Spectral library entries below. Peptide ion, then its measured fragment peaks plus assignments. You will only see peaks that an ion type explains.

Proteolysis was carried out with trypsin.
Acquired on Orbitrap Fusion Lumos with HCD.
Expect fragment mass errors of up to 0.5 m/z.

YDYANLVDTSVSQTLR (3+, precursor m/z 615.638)
175.2: 8 [y1]
251.1: 10 [a2]
279.1: 13 [b2]
389.3: 14 [y3]
442.2: 11 [b3]
485.3: 7 [a4]
500.3: 6 [y4-NH3]
513.3: 8 [b4]
517.4: 17 [y4]
544.3: 6 [y10-H2O 2+]
587.4: 9 [y5-NH3]
604.4: 100 [y5]
605.4: 25 [y5 13C]
627.3: 12 [b5]
703.5: 32 [y6]
704.4: 13 [y6 13C]
712.4: 7 [a6]
723.4: 17 [b6-NH3]
724.4: 6 [b6-NH3 13C]
740.3: 28 [b6]
741.4: 11 [b6 13C]
790.5: 32 [y7]
791.5: 15 [y7 13C]
822.4: 6 [b7-NH3]
839.4: 6 [b7]
891.5: 23 [y8]
892.5: 11 [y8 13C]
988.5: 18 [y9-H2O]
989.6: 12 [y9-H2O 13C]
1006.6: 55 [y9]
1007.6: 25 [y9 13C]
1105.7: 7 [y10]
Est. probability: 99%

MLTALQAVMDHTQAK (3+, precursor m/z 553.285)
217.2: 100 [a2]
245.1: 29 [b2]
389.3: 29 [a4]
447.3: 17 [y4]
465.4: 21 [y8 2+]
471.4: 48 [b9-H2O 2+]
565.0: 19 [y10 2+]
584.5: 49 [y5]
621.6: 68 [y11 2+]
707.7: 66 [y13 2+]
764.2: 17 [y14 2+]
830.5: 54 [y7]
831.4: 21 [y7 13C]
929.5: 54 [y8]
930.4: 24 [y8 13C]
1000.5: 56 [y9]
1001.4: 33 [y9 13C]
1128.5: 26 [y10]
1129.5: 22 [y10 13C]
Est. probability: 99%